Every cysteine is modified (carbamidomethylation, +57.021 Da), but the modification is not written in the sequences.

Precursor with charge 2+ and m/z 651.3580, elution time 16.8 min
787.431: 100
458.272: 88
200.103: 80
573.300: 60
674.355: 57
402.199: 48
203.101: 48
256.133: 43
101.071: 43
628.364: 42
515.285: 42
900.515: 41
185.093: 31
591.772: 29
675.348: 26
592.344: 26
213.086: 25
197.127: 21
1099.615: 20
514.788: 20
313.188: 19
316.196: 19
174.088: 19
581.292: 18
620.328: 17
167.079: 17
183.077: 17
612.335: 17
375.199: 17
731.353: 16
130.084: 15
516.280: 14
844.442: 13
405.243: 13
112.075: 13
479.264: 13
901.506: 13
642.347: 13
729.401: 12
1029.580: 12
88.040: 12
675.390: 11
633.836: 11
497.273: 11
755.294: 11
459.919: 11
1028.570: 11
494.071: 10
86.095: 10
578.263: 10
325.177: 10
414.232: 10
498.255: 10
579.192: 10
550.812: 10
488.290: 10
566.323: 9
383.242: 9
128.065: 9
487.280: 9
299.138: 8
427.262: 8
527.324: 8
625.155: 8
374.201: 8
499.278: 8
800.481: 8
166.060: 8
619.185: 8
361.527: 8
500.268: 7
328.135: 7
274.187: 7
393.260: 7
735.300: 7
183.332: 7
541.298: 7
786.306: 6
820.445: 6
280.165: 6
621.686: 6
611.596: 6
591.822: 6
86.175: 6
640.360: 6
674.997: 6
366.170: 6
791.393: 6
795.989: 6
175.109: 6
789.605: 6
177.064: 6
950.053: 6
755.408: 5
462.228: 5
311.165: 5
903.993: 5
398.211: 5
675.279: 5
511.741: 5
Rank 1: TTAQLLTDPSVR
P(correct): 0.99
Formula: C55H96N16O20
Monoisotopic mass: 1300.6987 Da
Mass error: +2.1 ppm
Explained intensity: 58%
Bonds covered: 8 of 11
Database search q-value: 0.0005
Neutral mass: 1300.701 Da
Residues the ladder does not order: P9-S10, V11-R12
Peak identities:
| m/z | ion |
|---|---|
| 86.10 | Imm-L/I |
| 88.04 | Imm-D |
| 101.07 | Imm-Q |
| 175.11 | a2 |
| 185.09 | b2-H2O |
| 200.10 | int AQ |
| 203.10 | b2 |
| 213.09 | int DP |
| 256.13 | b3-H2O |
| 274.19 | y2 |
| 313.19 | int AQL |
| 374.20 | a4 |
| 402.20 | b4 |
| 414.23 | int TAQL |
| 458.27 | y4 |
| 497.27 | b5-H2O |
| 498.26 | b5-NH3 |
| 514.79 | y9^2+ |
| 515.29 | b5 |
| 541.30 | y10-H2O^2+ |
| 573.30 | y5 |
| 591.82 | y11-H2O^2+ |
| 628.36 | b6 |
| 642.35 | prec-H2O^2+ |
| 674.36 | y6 |
| 729.40 | b7 |
| 787.43 | y7 |
| 844.44 | b8 |
| 900.52 | y8 |
| 1028.57 | y9 |
| 1029.58 | y9 M+1 |
| 1099.62 | y10 |

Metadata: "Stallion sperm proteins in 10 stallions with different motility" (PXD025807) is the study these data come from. Species sampled: Equus caballus. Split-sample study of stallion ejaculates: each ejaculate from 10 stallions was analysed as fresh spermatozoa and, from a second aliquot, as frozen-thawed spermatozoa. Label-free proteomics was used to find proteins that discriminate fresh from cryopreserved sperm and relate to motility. Peptides were generated by digestion with trypsin. The peptide ions were fragmented by CID.